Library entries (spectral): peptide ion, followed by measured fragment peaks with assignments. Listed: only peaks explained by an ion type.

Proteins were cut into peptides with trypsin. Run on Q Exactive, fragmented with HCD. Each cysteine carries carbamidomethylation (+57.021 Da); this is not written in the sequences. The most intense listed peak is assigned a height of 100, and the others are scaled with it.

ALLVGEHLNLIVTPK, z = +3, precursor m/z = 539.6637
129.1024 25.3 [y1-H2O]
130.0865 9.3 [y1-NH3]
147.1130 24.5 [y1]
157.0983 1.3 [internal VG]
157.1338 100.0 [a2]
171.1130 3.2 [internal TP-CO]
173.1289 1.4 [internal VT-CO]
185.1287 49.1 [b2]
185.1648 23.0 [internal LV-CO]
199.1074 2.7 [internal TP]
199.1807 7.1 [internal LL-CO]
201.1235 3.3 [internal VT]
213.1602 8.0 [internal LV]
223.1551 3.8 [internal HL-CO]
226.1551 18.8 [y2-H2O]
227.1392 2.0 [y2-NH3]
227.1760 3.1 [internal LL]
228.1345 7.3 [internal LN]
244.1657 83.2 [y2]
249.0988 2.8 [internal EH-H2O]
251.1505 8.8 [internal HL]
267.1086 4.6 [internal EH]
270.1812 3.8 [y5-H2O++]
298.2126 8.5 [b3]
306.1199 6.8 [internal GEH-H2O]
324.1305 17.3 [internal GEH]
327.2033 3.0 [y3-H2O]
341.2188 10.8 [internal LNL]
345.2134 20.1 [y3]
365.1932 3.1 [internal HLN]
423.1998 5.9 [internal VGEH]
426.2686 4.0 [y4-H2O]
437.2162 7.1 [internal GEHL]
440.2879 3.5 [y8-H2O++]
444.2835 4.1 [y4]
478.2786 6.7 [internal HLNL]
508.8160 2.2 [y9-H2O++]
517.8221 9.3 [y9++]
557.3655 4.2 [y5]
610.8538 5.7 [y11++]
651.3839 2.5 [y12-H2O++]
660.3865 5.4 [y12++]
670.4469 1.2 [y6]
716.9360 1.9 [y13++]
766.4884 1.2 [y7-H2O]
784.4949 8.7 [y7]
879.5714 1.2 [y8-H2O]
897.5750 6.3 [y8]
1034.6421 3.4 [y9]
1220.7048 2.4 [y11]
Estimated probability: 99%